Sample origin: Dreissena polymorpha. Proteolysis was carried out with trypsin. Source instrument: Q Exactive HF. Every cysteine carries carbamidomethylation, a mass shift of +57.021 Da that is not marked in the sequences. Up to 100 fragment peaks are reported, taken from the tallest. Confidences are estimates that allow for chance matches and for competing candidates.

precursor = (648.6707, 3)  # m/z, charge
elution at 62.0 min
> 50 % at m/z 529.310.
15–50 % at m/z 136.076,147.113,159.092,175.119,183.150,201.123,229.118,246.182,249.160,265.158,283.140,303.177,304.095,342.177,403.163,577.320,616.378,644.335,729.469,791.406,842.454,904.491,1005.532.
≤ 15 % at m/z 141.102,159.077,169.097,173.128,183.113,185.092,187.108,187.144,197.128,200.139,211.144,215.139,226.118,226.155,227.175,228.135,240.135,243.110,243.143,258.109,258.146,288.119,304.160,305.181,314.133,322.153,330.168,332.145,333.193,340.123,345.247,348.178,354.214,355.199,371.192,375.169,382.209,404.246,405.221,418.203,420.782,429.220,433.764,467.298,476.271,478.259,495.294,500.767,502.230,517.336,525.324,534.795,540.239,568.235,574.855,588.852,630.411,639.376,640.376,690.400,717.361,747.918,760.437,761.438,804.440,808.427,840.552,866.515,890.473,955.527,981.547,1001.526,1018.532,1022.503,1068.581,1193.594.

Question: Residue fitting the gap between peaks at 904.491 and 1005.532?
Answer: Difference 101.041, in line with threonine (T) (residue mass 101.048).

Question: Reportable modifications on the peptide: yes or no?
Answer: No modification to report.

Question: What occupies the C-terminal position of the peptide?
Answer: Residue: arginine (R).

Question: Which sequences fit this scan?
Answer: IPANVQQGMTLFDPKER (confidence 0.99)

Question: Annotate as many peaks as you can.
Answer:
| m/z | ion |
|---|---|
| 529.310 | y4 |
| 175.119 | y1 |
| 791.406 | y6 |
| 283.140 | internal-PAN |
| 265.158 | y4^2+ |
| 644.335 | y5 |
| 1005.532 | y8 |
| 904.491 | y7 |
| 183.150 | a2 |
| 342.177 | internal-NVQ |
| 211.144 | b2 |
| 808.427 | b8 |
| 1193.594 | y10 |
| 382.209 | internal-PANV |
| 1022.503 | b10-H2O |
| 478.259 | b5-NH3 |
| 304.160 | y2 |
| 495.294 | b5 |
| 355.199 | internal-PKE |
| 467.298 | a5 |

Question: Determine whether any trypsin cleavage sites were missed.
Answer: The sequence shows 1: after K15.

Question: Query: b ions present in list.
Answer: b2, b5 and b8.